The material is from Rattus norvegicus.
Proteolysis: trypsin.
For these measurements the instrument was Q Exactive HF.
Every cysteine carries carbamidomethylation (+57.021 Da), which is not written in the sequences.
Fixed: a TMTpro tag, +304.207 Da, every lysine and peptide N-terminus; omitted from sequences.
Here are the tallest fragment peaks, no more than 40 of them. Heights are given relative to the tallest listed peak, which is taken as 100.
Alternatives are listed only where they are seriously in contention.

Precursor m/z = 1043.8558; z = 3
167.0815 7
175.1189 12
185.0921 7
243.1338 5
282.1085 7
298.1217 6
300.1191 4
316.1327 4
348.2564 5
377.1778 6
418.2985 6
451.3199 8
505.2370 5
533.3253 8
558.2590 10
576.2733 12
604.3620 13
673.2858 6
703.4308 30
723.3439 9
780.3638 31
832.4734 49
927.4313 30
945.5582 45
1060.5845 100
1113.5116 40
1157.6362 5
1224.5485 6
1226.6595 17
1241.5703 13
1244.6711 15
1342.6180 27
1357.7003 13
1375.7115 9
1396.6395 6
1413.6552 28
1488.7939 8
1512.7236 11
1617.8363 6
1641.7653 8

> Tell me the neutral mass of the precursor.
Neutral mass = 3 × (m/z − 1.00728) = 3128.546 Da.

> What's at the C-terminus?
R, arginine.

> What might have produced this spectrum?
- IDAVEIDPSMLEVATQWFGFAQSDR (99%)

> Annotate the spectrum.
y_1	175.12
y_3	377.18
y_4	505.24
y_5	576.27
y_6	723.34
y_7	780.36
y_8	927.43
y_9	1113.51
y_10	1241.57
y_11	1342.62
y_12	1413.66
y_13	1512.72
y_14	1641.77
b_1	418.30
b_2	533.33
b_3	604.36
b_4	703.43
b_5	832.47
b_6	945.56
b_7	1060.58
b_8	1157.64
b_9	1244.67
b_10	1375.71
b_11	1488.79
b_12	1617.84
y_5-H2O	558.26
y_10-NH3	1224.55
y_12-NH3	1396.64
b_9-H2O	1226.66
b_10-H2O	1357.70
int(PS-H2O)	167.08
int(PS)	185.09
int(EI)	243.13
int(DPS-H2O)	282.11
int(PSM-H2O)	298.12
int(DPS)	300.12
int(PSM)	316.13

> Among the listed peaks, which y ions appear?
y1, y3, y4, y5, y6, y7, y8, y9, y10, y11, y12, y13 and y14.

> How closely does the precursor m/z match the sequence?
A theoretical m/z of 1043.8556 puts the error at +0.2 ppm.

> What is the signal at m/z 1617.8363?
The annotation at m/z 1617.8363 is b_12, which stands for the first 12 residues (IDAVEIDPSMLE), charge 1+.